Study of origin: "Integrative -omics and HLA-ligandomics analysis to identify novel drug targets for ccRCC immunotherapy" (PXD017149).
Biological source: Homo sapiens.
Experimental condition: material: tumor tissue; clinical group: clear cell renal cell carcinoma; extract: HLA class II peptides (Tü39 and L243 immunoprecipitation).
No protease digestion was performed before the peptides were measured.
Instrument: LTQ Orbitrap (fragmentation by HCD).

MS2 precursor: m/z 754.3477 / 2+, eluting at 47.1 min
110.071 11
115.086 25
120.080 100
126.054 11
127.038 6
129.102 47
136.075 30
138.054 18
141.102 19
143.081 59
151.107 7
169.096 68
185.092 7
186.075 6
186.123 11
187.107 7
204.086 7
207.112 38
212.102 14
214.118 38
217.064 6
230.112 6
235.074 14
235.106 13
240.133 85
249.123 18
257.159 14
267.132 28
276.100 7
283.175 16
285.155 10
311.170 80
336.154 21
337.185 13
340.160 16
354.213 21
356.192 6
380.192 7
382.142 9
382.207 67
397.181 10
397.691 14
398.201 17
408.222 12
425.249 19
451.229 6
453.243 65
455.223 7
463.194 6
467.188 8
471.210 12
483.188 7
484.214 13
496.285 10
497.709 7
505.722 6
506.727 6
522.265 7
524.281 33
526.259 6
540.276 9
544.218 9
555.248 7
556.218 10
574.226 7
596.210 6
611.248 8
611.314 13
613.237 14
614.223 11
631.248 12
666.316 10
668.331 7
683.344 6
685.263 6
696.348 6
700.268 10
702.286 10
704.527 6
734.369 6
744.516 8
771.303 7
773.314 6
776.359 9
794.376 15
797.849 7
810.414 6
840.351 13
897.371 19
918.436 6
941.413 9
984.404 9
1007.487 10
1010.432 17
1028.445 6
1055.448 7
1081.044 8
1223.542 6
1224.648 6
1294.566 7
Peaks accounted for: 267.132 = y2 +FT, 840.351 = y7, 897.371 = y8 +G, 984.404 = y9 +S, 1055.448 = y10 +A, 1294.566 = y13 +PAA, 143.081 = b2 +AA, 214.118 = b3 +A, 311.170 = b4 +P, 382.207 = b5 +A, 453.243 = b6 +A, 524.281 = b7 +A, 611.314 = b8 +S, 668.331 = b9 +G, 1007.487 = b12 +PNQ, 249.123 = y2-18, 336.154 = y3-18, 483.188 = y4-18, 611.248 = y5-18, 1223.542 = b14-18, 115.086 = a2, 186.123 = a3, 283.175 = a4, 354.213 = a5, 425.249 = a6, 496.285 = a7, 141.102 = internal AP-28, 169.096 = internal AP, 207.112 = internal SF-28, 212.102 = internal PN, 217.064 = internal M(+15.99)S-18, 230.112 = internal AAS, 235.074 = internal M(+15.99)S, 235.106 = internal SF, 240.133 = internal AAP, 276.100 = internal QM(+15.99), 340.160 = internal PNQ, 382.142 = internal M(+15.99)SF, 397.181 = internal GPNQ, 398.201 = internal PAAAS, 455.223 = internal PAAASG, 574.226 = internal PNQM(+15.99)S, 120.080 = imm F
Peptide: AAAPAAASGPNQM(+15.99)SFT
Estimated confidence: confident, 99%
Elemental formula: C63H98N18O23S; Theoretical neutral mass: 1506.6773 Da; Precursor error: +2.4 ppm; Share of listed intensity explained: 65%; Bond coverage: 10 of 15; Protein: ATP synthase F(1) complex subunit delta, mitochondrial (ATP5F1D, P30049); Position in protein: 26-41; Measured neutral mass: 1506.681 Da